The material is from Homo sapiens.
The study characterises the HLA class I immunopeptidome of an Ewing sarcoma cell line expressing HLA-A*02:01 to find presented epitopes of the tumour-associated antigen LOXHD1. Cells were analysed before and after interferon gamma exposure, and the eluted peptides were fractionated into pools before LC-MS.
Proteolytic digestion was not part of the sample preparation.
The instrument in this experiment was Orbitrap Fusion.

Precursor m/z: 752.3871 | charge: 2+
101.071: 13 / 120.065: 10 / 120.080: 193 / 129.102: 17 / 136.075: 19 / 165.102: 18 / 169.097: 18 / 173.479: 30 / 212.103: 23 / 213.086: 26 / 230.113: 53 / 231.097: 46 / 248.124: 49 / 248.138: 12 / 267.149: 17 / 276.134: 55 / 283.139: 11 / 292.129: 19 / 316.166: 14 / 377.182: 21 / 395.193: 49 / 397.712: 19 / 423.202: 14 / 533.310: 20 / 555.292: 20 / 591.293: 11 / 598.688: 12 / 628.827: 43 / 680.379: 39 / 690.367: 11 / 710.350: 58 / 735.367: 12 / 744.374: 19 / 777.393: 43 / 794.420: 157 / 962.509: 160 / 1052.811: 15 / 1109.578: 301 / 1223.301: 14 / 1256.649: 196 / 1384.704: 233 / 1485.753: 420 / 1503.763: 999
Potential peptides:
1. KLYQFNPAFFQT - confident, 99%
Theoretical neutral mass: 1502.7558 Da; Precursor error: +2.6 ppm; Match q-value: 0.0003; From protein: Eukaryotic translation initiation factor 3 subunit K (EIF3K, Q9UBQ5); Species: Homo sapiens; Precursor neutral mass: 1502.760 Da
Fragment ions:
101.071: 13 = immonium Q / 120.065: 10 = y1 / 120.080: 193 = immonium F / 129.102: 17 = ? / 136.075: 19 = immonium Y / 165.102: 18 = ? / 169.097: 18 = internal PA / 173.479: 30 = ? / 212.103: 23 = internal NP / 213.086: 26 = ? / 230.113: 53 = y2-H2O / 231.097: 46 = y2-NH3 / 248.124: 49 = y2 / 248.138: 12 = internal QF-CO / 267.149: 17 = ? / 276.134: 55 = internal QF / 283.139: 11 = internal NPA / 292.129: 19 = internal YQ / 316.166: 14 = internal PAF / 377.182: 21 = y3-H2O / 395.193: 49 = y3 / 397.712: 19 = b6++ / 423.202: 14 = internal FFQ / 533.310: 20 = b4 / 555.292: 20 = b9++ / 591.293: 11 = internal PAFFQ / 598.688: 12 = ? / 628.827: 43 = b10++ / 680.379: 39 = b5 / 690.367: 11 = ? / 710.350: 58 = y6 / 735.367: 12 = ? / 744.374: 19 = ? / 777.393: 43 = b6-NH3 / 794.420: 157 = b6 / 962.509: 160 = b8 / 1052.811: 15 = ? / 1109.578: 301 = b9 / 1223.301: 14 = ? / 1256.649: 196 = b10 / 1384.704: 233 = b11 / 1485.753: 420 = ? / 1503.763: 999 = precursor